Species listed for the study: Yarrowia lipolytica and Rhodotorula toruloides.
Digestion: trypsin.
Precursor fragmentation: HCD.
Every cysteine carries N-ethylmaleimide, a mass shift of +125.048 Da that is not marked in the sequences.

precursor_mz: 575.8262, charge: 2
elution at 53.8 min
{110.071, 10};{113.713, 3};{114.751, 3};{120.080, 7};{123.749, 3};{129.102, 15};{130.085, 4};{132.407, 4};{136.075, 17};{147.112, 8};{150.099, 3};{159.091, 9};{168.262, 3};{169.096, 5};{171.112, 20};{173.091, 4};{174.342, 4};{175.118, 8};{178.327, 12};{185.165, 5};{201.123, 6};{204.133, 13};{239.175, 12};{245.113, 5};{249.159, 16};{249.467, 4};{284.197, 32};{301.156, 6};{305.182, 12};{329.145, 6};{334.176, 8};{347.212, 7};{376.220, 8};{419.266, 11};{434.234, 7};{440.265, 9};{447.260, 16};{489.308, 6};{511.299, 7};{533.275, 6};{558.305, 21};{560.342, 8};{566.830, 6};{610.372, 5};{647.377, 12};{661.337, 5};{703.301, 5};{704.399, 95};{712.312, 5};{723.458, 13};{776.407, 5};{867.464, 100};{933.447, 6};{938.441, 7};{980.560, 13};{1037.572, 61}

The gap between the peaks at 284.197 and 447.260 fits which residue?
The distance between the peaks is 163.063, which fits the residue mass of tyrosine (Y), 163.063.

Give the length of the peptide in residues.
12 residues in total.

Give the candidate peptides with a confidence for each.
IGLYGSLAATGK, 99%

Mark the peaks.
y1-18 129.102
y1-17 130.085
imm(Y) 136.075
y1 147.112
b2 171.112
int. AT 173.091
int. SL 201.123
y2 204.133
b3 284.197
y3 305.182
int. GLY 334.176
y4 376.220
a4 419.266
y9(2+) 434.234
b4 447.260
y6 560.342
prec-18(2+) 566.830
y7 647.377
b7 704.399
y9 867.464
y10 980.560
y11 1037.572

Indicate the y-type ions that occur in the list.
y1, y2, y3, y4, y6, y7, y9, y10 and y11.